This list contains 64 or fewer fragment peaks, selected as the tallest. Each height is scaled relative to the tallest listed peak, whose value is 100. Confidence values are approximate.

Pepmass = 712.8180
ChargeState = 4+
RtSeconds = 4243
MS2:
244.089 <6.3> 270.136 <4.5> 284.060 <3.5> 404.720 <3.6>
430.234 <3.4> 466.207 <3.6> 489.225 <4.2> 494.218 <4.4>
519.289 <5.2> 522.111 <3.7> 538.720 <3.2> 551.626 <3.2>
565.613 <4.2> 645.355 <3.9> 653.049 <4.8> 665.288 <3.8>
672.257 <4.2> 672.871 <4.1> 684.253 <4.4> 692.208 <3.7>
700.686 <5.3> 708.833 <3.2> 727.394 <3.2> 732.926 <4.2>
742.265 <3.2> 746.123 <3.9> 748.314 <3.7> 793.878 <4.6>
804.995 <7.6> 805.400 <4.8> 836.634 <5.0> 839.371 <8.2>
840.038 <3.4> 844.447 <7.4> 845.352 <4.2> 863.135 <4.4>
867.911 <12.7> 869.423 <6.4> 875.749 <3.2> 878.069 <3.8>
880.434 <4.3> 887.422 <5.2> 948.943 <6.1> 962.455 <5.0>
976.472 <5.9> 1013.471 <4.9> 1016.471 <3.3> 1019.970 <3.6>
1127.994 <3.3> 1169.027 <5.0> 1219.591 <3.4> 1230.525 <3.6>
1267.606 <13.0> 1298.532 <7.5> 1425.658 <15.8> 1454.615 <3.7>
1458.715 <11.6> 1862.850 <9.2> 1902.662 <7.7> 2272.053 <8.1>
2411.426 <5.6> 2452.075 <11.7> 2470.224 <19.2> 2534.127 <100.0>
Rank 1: DAGAPTYM(ox)YEFQYRPSFSSDM(ox)KPK
Conf.: fairly high, 90%
PTMs: oxidation on M8 and oxidation on M21 | Chemical formula: C127H182N30O41S2 | Precursor mass error: -3.2 ppm | Matched intensity: 32% | Bond coverage: 8 of 23 | From protein: Liver carboxylesterase 1 (CES1, P23141) | Species: Homo sapiens | Neutral mass: 2847.243 Da
Ion assignments: {"y20": 2534.127, "y12": 1458.715, "y15": 1862.850, "b3": 244.089, "y4": 519.289, "y16++": 1013.471, "y13++": 793.878, "y7+++": 270.136}

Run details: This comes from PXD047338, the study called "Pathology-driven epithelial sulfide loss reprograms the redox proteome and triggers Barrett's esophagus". The sample was taken from Homo sapiens. The sample: material: esophageal biopsy. Protease used: trypsin. Tandem mass spectra were obtained on timsTOF Pro 2.